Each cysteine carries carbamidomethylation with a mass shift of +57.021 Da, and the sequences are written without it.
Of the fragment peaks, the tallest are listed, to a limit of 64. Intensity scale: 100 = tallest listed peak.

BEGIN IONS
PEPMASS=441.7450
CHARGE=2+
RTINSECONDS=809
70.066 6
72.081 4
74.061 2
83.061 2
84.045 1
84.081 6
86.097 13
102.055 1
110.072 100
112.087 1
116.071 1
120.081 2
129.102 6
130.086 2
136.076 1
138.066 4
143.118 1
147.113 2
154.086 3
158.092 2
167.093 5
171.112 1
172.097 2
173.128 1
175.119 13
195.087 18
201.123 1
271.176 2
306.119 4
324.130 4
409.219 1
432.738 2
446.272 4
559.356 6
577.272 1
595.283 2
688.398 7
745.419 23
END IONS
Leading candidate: HGEISAIR
Probability correct: 99%
Mods: none | Calculated mass: 881.4719 Da | Share of listed intensity explained: 83% | Cleavages seen: 6 of 7 | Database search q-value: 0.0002 | Taxon: Roseburia intestinalis | Precursor neutral mass: 881.475 Da
Labelled peaks:
ion	m/z
y(1)	175.12
y(4)	446.27
y(5)	559.36
y(6)	688.40
y(7)	745.42
b(2)	195.09
b(3)	324.13
b(6)	595.28
y(1)-NH3	158.09
y(2)-NH3	271.18
b(3)-H2O	306.12
b(6)-H2O	577.27
a(2)	167.09
prec-H2O^2	432.74
IS-CO internal	173.13
IS internal	201.12
imm. E-H2O	84.05
imm. L/I	86.10
imm. E	102.06
imm. H	110.07
imm. R-NH3	112.09

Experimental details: Taxonomy: Roseburia intestinalis L1-82. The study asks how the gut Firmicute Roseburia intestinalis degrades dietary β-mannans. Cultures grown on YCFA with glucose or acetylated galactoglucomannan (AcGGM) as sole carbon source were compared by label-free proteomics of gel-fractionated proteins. The sample: strain: L1-82; genome: PRJNA30005; medium: YCFA with 0.5% acetylated galactoglucomannan; time: mid-exponential phase. The proteins had been digested by trypsin. The instrument was Q Exactive, and the fragmentation method was HCD.